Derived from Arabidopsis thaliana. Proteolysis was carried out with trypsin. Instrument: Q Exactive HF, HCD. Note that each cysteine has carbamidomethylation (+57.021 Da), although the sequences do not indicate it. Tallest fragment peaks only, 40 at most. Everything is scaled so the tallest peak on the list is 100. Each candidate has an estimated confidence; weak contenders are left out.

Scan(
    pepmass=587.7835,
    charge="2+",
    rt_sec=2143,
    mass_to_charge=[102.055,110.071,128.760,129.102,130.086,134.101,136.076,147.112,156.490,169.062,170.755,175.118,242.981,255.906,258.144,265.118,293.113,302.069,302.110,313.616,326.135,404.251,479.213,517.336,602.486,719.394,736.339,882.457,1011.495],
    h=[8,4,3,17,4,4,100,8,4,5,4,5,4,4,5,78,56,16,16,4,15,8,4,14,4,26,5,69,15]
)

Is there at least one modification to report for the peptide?
No, none.

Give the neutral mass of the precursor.
1173.552 Da = 2 × (m/z − 1.00728).

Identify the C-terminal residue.
That is lysine (K).

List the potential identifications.
  YEYSDLKEK: 0.99

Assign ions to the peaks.
imm. Y at 136.076; a2 at 265.118; y7 at 882.457; b2 at 293.113; y6 at 719.394; y1-18 at 129.102; y8 at 1011.495; y4 at 517.336; imm. E at 102.055; y1 at 147.112; y3 at 404.251; y2-18 at 258.144; y1-17 at 130.086; YSDL internal at 479.213